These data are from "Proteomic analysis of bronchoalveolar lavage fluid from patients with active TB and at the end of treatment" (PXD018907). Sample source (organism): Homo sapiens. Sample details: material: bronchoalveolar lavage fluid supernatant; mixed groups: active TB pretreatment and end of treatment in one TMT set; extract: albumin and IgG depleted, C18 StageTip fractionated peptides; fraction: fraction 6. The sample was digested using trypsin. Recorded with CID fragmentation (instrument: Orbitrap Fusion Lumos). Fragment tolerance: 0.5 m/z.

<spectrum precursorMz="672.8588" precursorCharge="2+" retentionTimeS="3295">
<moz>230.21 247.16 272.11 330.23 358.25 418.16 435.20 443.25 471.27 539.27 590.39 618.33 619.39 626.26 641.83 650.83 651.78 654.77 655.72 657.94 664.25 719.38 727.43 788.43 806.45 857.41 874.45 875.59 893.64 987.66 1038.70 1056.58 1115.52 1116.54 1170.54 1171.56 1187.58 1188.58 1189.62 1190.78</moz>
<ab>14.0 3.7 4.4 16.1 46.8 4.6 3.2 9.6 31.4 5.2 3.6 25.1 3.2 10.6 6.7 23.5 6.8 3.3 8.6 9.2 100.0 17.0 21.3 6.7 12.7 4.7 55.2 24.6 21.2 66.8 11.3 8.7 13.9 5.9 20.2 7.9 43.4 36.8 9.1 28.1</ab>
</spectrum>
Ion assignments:
y4 539.27
y5 626.26
y6 727.43
y7 874.45
y8 987.66
b1 358.25
b2 471.27
b3 618.33
b4 719.38
b5 806.45
b6 893.64
b7 1056.58
b8 1170.54
y2-NH3 272.11
y3-NH3 435.20
y7-NH3 857.41
b5-H2O 788.43
b7-H2O 1038.70
a1 330.23
a2 443.25
a3 590.39
parent-H2O^2 664.25
b3 M+1 619.39
y7 M+1 875.59
b8 M+1 1171.56
Leading candidate: (+229.16)-QIFTSSYNR (confidence 0.99)
PTMs: a TMT 6/10/11-plex tag on the N-terminus; Theoretical neutral mass: 1343.7037 Da; Mass error: -0.5 ppm; Matched intensity: 71%; Bond coverage: 8 of 8; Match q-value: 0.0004